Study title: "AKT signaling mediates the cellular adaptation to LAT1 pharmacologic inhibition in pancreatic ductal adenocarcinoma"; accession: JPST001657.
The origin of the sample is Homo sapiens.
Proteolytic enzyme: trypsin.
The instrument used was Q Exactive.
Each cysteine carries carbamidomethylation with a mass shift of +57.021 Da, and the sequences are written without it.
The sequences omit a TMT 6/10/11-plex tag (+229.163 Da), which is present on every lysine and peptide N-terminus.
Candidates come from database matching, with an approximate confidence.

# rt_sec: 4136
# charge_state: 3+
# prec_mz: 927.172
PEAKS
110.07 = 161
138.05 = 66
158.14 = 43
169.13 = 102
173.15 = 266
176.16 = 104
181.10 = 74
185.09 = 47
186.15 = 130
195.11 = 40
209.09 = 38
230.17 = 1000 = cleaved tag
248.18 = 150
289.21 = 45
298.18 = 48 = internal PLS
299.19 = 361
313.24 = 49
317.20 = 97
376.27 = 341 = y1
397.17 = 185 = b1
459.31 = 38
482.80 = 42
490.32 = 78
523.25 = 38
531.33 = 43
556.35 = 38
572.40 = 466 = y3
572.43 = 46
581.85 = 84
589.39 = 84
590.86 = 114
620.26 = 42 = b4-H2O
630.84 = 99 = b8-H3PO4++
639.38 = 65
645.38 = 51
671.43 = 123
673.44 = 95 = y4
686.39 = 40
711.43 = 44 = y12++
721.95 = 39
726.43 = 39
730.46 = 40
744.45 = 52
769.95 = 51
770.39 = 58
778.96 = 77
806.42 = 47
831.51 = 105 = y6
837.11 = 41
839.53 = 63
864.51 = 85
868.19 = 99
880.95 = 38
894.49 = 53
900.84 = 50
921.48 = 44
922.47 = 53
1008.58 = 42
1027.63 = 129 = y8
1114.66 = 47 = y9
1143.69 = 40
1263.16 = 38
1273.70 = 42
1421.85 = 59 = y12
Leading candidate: S(ph)PSGPVKS(ph)PPLSPVGTTPVK, probability 45%; else S(ph)PS(ph)GPVKSPPLSPVGTTPVK, probability 40%
The fragments leave the site open.
Protein match: Ashwin (C2orf49, Q9BVC5)
Protein positions: 182-201